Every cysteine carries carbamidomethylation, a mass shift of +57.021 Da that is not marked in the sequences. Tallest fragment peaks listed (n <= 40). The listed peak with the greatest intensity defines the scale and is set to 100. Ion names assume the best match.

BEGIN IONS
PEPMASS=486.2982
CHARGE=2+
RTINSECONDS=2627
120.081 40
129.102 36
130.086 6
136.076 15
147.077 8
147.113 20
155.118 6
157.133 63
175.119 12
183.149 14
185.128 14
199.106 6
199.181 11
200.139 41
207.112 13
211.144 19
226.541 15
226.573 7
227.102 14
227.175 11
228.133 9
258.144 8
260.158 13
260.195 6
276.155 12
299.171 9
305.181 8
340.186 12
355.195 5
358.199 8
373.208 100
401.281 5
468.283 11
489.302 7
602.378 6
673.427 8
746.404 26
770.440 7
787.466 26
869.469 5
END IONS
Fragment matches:
147.113,y1 +K
260.195,y2 +I
489.302,y4 +QT
673.427,y6 +AL
787.466,y7 +N
185.128,b2 +AI
299.171,b3 +N
129.102,y1-H2O
130.086,y1-NH3
770.440,y7-NH3
157.133,a2
ID: AINALQTIK [0.99]
Theoretical neutral mass: 970.5811 Da | Precursor error: +0.7 ppm | Intensity explained: 30% | Cleavages seen: 5 of 8 | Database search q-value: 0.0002 | Protein match: ABC-type multidrug transport system, ATPase and permease component (Ferpe_1356, H9UD40) | Order taken from the database: A1-I2, A4-L5, Q6-T7

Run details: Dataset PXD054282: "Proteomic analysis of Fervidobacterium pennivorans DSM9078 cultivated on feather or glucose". The sample originates from Fervidobacterium pennivorans DSM 9078. Experimental condition: strain: DSM 9078; genome: CP003260. The proteins underwent trypsin digestion. MS used: Orbitrap Exploris 480.